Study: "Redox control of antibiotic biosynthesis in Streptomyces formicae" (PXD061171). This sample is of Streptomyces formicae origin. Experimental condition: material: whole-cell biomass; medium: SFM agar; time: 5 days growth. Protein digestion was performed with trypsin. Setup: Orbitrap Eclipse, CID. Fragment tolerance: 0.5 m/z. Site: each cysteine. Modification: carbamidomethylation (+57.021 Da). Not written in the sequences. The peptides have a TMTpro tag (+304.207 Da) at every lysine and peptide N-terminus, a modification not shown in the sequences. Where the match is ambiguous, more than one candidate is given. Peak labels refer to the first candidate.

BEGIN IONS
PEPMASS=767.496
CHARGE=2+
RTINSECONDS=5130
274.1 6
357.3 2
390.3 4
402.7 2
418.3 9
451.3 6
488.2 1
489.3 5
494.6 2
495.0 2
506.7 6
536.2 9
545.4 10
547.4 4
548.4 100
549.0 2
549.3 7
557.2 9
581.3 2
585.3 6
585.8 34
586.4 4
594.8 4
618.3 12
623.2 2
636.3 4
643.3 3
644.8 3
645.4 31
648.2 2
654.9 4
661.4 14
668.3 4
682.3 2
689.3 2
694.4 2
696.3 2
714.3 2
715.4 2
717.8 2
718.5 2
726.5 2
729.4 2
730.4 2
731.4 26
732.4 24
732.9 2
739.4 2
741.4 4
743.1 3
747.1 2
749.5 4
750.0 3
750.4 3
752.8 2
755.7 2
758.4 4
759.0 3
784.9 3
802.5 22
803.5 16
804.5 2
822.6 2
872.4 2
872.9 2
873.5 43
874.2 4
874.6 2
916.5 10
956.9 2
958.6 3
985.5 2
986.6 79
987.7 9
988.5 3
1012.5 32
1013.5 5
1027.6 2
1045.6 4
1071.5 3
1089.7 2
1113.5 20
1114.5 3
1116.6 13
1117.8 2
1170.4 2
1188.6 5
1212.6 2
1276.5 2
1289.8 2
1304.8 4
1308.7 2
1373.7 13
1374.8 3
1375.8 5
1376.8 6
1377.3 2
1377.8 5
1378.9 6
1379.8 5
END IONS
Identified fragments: y1 451.3, y2 548.4, y3 661.4, y5 803.5, y6 916.5, y7 1045.6, y8 1116.6, b1 418.3, b2 489.3, b3 618.3, b4 731.4, b5 802.5, b6 873.5, b7 986.6, y3-H2O 643.3, a1 390.3, a7 958.6, y5 iso1 804.5, b7 iso1 987.7, y8 iso1 1117.8
Interpretation: LAELAALPK
Confidence in the match: 0.99
Molecular formula: C59[13C]14H126N12[15N]4O18
Monoisotopic mass: 1532.9787 Da
Intensity explained: 49%
Bond coverage: 8 of 8
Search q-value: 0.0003
Source protein: DNA-binding protein in cluster with Type I restriction-modification system (KY5_2653c, A0A291Q7G7)
Residues the ladder does not order: none